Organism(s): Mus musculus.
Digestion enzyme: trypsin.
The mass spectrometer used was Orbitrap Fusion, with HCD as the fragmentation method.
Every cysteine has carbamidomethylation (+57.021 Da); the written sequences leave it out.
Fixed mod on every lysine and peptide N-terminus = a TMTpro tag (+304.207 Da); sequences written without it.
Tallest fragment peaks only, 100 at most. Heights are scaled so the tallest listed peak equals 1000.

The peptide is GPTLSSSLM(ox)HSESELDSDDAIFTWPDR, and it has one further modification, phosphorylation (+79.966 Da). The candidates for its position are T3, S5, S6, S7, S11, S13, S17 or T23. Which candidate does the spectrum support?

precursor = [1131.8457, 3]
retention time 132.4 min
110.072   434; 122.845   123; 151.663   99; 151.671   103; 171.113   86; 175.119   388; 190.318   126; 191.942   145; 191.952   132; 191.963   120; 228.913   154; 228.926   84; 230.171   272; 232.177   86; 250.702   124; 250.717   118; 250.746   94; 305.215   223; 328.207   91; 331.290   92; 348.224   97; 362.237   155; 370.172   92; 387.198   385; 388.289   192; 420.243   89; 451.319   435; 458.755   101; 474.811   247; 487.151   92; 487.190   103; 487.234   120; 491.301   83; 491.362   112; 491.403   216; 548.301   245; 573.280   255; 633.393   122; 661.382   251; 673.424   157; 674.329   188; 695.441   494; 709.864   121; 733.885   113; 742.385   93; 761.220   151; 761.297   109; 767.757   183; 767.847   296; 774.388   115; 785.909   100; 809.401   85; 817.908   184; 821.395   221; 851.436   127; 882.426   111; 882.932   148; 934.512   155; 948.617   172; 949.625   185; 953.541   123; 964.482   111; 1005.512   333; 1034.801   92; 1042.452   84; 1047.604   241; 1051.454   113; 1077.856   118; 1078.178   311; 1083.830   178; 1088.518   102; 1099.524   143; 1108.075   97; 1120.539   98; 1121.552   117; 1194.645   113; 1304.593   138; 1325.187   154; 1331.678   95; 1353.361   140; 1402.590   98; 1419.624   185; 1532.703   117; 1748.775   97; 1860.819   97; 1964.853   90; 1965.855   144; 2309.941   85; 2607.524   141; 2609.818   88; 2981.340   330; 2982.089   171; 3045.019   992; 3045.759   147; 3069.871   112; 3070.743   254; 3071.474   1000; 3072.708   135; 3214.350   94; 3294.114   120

Modification site S17, peptide GPTLSSSLM(ox)HSESELDS(ph)DDAIFTWPDR. b13++ at 817.908, b14++ at 882.426 and y11 at 1402.590 will fit S17 but will not fit S13. There is a fit between b11++ at 709.864, b12++ at 774.388 and b13++ at 817.908 and S17, and none between b11++ at 709.864, b12++ at 774.388 and b13++ at 817.908 and S11. When tested against y5 at 674.329, y6 at 821.395 and y8 at 1005.512, the placement at S17 holds and the placement at T23 does not.

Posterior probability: 99%
Labelled peaks:
110.072 → imm(H)
175.119 → y1
387.198 → y3
1005.512 → y8
573.280 → y4
1047.604 → b8
305.215 → intact tag
821.395 → y6
674.329 → y5
1419.624 → y12-H3PO4
817.908 → b13++
673.424 → b4
362.237 → b1
934.512 → b7
882.932 → b14++ isotope
1965.855 → y17-H3PO4 isotope
1304.593 → y11-H3PO4
709.864 → b11++
1121.552 → y9 isotope
1532.703 → y13-H3PO4
774.388 → b12++
1051.454 → y18-H3PO4++
1194.645 → b9
882.426 → b14++
1088.518 → b18-H3PO4++
1402.590 → y11
1120.539 → y9
1748.775 → y15-H3PO4
1331.678 → b10
370.172 → y3-NH3
1964.853 → y17-H3PO4